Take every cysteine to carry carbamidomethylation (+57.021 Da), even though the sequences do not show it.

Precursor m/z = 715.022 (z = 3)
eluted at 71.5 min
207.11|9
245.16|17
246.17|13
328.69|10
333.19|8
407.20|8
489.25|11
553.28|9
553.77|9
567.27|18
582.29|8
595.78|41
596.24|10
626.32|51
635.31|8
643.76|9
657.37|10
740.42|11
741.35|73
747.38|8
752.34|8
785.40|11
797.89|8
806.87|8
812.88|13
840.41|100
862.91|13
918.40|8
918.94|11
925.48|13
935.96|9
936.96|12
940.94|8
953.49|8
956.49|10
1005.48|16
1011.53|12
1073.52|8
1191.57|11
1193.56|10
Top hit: (+26.02)-VFFVHEGYQGLVDGGDHIK [80%]; alternatively other [20%]
Peak labels: 245.16 a2 | 567.27 b9(2+) | 595.78 b10(2+) | 626.32 y6 | 741.35 y7 | 785.40 b6 | 812.88 y15(2+) | 840.41 y8 | 935.96 y17(2+) | 953.49 y9 | 1005.48 b8

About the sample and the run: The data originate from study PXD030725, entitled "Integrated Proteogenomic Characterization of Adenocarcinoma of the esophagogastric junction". The biological source of the sample is Homo sapiens. Enzyme: trypsin. Recorded on autoflex.